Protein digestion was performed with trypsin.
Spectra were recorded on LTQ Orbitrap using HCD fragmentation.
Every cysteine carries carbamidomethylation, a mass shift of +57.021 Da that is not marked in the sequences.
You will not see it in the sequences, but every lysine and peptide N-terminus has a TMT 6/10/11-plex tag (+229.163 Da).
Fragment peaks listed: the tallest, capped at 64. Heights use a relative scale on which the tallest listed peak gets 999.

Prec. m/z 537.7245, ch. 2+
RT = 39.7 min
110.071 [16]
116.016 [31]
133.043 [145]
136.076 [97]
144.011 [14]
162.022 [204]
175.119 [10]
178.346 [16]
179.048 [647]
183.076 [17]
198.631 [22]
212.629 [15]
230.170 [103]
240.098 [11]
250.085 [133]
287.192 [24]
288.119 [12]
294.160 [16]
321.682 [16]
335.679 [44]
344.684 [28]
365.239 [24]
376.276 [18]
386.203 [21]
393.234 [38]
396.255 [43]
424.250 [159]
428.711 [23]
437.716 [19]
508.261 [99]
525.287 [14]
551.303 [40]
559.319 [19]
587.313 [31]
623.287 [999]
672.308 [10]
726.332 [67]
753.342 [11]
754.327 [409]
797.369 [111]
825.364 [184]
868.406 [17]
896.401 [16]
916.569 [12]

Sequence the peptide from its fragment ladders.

The precursor at m/z 537.7245, charge 2+, has a neutral mass of 1073.434 Da.

b ions, from the N-terminus, starting at a proton (1.007):
b1 393.234: +392.227 = Y with the terminal +229.16
b2 508.261: +115.027 = D
b3 623.287: +115.026 = D
b4 754.327: +131.040 = M
b5 825.364: +71.037 = A
b6 896.401: +71.037 = A
Difference between MH+ less water and the last b ion: 160.03 = C(+57.02)

Peptide matched to the spectrum: YDDMAAC, computed mass 1073.436 Da.

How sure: 99%
Marked peaks:
| m/z | ion |
|---|---|
| 133.04 | C(cam) immonium |
| 136.08 | Y immonium |
| 179.05 | y1+ |
| 230.17 | cleaved tag |
| 250.09 | y2+ |
| 365.24 | a1+ |
| 393.23 | b1+ |
| 508.26 | b2+ |
| 623.29 | b3+ |
| 726.33 | a4+ |
| 754.33 | b4+ |
| 797.37 | a5+ |
| 825.36 | b5+ |
| 868.41 | a6+ |
| 896.40 | b6+ |